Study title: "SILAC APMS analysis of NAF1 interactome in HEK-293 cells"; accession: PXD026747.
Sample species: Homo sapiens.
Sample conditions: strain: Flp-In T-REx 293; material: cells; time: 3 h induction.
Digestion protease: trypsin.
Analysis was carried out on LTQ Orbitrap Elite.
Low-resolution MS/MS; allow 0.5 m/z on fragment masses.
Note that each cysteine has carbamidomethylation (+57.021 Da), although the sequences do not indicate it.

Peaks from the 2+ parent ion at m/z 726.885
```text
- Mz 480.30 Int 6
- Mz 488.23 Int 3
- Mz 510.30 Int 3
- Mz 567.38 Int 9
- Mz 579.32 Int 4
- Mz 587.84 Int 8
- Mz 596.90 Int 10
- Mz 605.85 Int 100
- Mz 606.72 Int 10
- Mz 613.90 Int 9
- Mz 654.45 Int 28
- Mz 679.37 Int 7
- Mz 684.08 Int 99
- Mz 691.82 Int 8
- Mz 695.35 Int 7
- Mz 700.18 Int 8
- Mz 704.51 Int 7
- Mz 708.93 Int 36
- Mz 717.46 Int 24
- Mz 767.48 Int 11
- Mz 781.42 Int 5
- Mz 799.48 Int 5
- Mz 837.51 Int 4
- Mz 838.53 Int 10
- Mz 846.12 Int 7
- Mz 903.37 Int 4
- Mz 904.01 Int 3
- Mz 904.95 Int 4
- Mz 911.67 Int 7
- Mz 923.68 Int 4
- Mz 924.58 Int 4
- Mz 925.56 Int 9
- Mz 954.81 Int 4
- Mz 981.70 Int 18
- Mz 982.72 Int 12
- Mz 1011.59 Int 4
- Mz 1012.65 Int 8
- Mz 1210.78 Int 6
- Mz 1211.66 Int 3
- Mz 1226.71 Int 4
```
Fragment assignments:
  480.30 y(4)
  567.38 y(5) +S
  654.45 y(6) +S
  767.48 y(7) +I
  838.53 y(8) +A
  925.56 y(9) +S
  1012.65 y(10) +S
  1210.78 y(12) +PT
  605.85 y(12)^2
  799.48 b(8)
  596.90 y(12)-H2O^2
  510.30 b(5)-H2O
  781.42 b(8)-H2O
  1211.66 y(12) 13C
Candidate: ELPTSSAISSALDR(+6.02) [confident, 99%]
Modified residues: a heavy SILAC label on R14; Chemical formula: C54[13C]6H103N17O24; Calculated monoisotopic mass: 1451.7563 Da; Matched intensity: 41%; Protein match: Tyrosine-protein phosphatase non-receptor type 13 (PTPN13, Q12923); Protein positions: 367-380; Protein's organism: Homo sapiens; Observed mass: 1451.755 Da; Stretches of unproven order: E1-L2, P3-T4, A11-R14